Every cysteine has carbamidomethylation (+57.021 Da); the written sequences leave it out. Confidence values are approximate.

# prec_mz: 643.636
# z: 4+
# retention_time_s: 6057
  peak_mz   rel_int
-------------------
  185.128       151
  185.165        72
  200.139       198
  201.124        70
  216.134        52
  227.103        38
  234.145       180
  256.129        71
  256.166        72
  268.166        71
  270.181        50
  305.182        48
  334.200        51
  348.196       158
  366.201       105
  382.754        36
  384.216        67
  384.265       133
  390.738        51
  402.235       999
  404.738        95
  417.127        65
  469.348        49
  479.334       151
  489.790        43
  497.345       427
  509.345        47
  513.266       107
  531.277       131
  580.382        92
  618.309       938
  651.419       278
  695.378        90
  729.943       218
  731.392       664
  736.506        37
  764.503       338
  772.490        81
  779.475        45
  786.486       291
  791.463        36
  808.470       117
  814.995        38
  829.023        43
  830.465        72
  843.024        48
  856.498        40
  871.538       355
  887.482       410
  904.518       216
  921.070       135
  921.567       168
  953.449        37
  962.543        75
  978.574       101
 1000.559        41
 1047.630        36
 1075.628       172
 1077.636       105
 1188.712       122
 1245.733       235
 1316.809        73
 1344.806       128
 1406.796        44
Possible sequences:
  ALAKLPGLPELRAQLLGVISEPASK - 99%
Calculated monoisotopic mass: 2570.5160 Da | Backbone bonds with an ion: 17 of 24 | From protein: Large ribosomal subunit protein uL10 (rplJ, Q1D7U5) | Species: Myxococcus xanthus
Fragment annotation:
- y(2), 234.145
- y(3), 305.182
- y(4), 402.235
- y(5), 531.277
- y(6), 618.309
- y(7), 731.392
- y(7)++, 366.201
- y(8), 830.465
- y(9), 887.482
- y(10), 1000.559
- y(15)++, 791.463
- y(17)++, 904.518
- b(2), 185.128
- b(3), 256.166
- b(4), 384.265
- b(5), 497.345
- b(7), 651.419
- b(8), 764.503
- b(8)++, 382.754
- b(14)++, 729.943
- b(15)++, 786.486
- b(16)++, 843.024
- b(17)++, 871.538
- b(18)++, 921.070
- y(2)-H2O, 216.134
- y(5)-H2O, 513.266
- b(5)-H2O, 479.334
- a(5), 469.348
- a(8), 736.506
- int. AK, 200.139
- int. IS, 201.124
- int. PE, 227.103
- int. PAS, 256.129
- int. LPG, 268.166
- int. LGV, 270.181
- b(18)++ M+1, 921.567

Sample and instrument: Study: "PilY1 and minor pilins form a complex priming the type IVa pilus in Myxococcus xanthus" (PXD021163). Sample source (organism): Myxococcus xanthus DK 1622. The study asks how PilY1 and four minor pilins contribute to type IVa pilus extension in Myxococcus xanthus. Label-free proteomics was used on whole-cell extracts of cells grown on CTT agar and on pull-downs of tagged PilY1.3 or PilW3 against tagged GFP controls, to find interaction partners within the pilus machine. Experimental condition: strain: DK1622 derivative. Protease: trypsin. Run on Q Exactive.